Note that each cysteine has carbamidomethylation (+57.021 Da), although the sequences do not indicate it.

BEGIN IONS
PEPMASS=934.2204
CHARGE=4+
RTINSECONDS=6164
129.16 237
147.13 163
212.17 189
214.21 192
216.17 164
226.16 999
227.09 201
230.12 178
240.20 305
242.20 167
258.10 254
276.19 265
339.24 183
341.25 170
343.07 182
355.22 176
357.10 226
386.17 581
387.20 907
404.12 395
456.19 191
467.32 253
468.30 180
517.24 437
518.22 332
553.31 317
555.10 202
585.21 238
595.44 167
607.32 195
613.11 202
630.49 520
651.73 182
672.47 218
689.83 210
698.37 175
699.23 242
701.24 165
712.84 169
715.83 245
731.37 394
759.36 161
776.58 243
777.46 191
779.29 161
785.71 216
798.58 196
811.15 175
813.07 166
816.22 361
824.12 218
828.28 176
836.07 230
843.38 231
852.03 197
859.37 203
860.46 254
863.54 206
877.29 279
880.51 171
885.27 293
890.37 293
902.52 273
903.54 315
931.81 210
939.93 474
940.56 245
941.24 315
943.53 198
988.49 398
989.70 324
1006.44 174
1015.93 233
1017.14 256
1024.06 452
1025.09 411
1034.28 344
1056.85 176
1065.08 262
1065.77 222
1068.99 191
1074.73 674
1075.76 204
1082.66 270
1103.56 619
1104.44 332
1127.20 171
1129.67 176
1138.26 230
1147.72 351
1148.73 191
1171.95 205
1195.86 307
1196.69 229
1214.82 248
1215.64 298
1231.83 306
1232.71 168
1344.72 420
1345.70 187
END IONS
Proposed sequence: SGS(+79.97)VEQEVSKSPTRVPEVSTPQLQDEQTLIQEK
Confidence: 35%
Could also be: SGSVEQEVSKS(+79.97)PTRVPEVSTPQLQDEQTLIQEK, 30%; S(+79.97)GSVEQEVSKSPTRVPEVSTPQLQDEQTLIQEK, 15%
The site of the modification is ambiguous.
Species: Saccharomyces cerevisiae
Neutral mass: 3732.852 Da
Labelled peaks for the first candidate: 387.20 -> y(3)-NH3, 1103.56 -> y(9), 630.49 -> y(5), 939.93 -> b(17)^2 or b(18)-H3PO4^2, 517.24 -> y(4), 1344.72 -> y(11), 988.49 -> y(8), 404.12 -> y(3), 731.37 -> y(6), 1034.28 -> b(20)-H3PO4^2, 1104.44 -> y(9) isotope, 1195.86 -> b(22)^2, 1082.66 -> b(21)-H3PO4^2 or y(19)-H2O^2, 276.19 -> y(2), 258.10 -> y(2)-H2O, 699.23 -> b(7)-H3PO4, 836.07 -> y(14)^2, 859.37 -> y(7), 1345.70 -> y(11) isotope, 147.13 -> y(1), 779.29 -> b(7)-H2O

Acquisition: Species sampled: Saccharomyces cerevisiae. Peptides were generated by digestion with trypsin. Mass spectrometer: Orbitrap Fusion Lumos. MS2 resolution: low (0.5 m/z tolerance).